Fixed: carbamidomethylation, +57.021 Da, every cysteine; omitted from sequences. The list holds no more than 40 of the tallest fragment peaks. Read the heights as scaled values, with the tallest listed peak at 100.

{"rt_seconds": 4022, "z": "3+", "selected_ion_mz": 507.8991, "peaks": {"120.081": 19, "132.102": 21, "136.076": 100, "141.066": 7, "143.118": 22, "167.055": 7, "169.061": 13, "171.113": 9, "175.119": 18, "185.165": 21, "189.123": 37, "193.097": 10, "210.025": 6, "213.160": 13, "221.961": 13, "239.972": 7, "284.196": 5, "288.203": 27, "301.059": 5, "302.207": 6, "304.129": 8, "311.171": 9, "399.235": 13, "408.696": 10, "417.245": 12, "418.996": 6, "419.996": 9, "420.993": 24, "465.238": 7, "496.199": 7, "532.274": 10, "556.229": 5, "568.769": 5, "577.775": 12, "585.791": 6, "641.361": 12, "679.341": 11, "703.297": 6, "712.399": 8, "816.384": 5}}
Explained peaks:
immonium F	120.08
immonium Y	136.08
b2-H2O	169.06
y1	175.12
y2	288.20
y3-H2O	399.24
y6++	408.70
y3	417.25
y7++	465.24
y4	556.23
y10-H2O++	577.78
y5	703.30
y6	816.38
Putative peptide: EGYGDALLFDELR + an aluminium ion in place of three protons (+23.958 Da) (site open) - 90%
Observed mass: 1520.675 Da

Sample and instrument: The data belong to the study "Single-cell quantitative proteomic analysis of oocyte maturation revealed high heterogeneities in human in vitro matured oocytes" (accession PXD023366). Biological source: Homo sapiens. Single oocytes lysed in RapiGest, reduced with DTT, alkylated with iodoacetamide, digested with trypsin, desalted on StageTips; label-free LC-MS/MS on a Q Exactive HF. Conditions of this sample: material: oocyte (single cell); time: metaphase II; treatment: in vitro maturation. Proteins were proteolysed with trypsin. The fragmentation method was HCD, and the measurements were made on Q Exactive HF.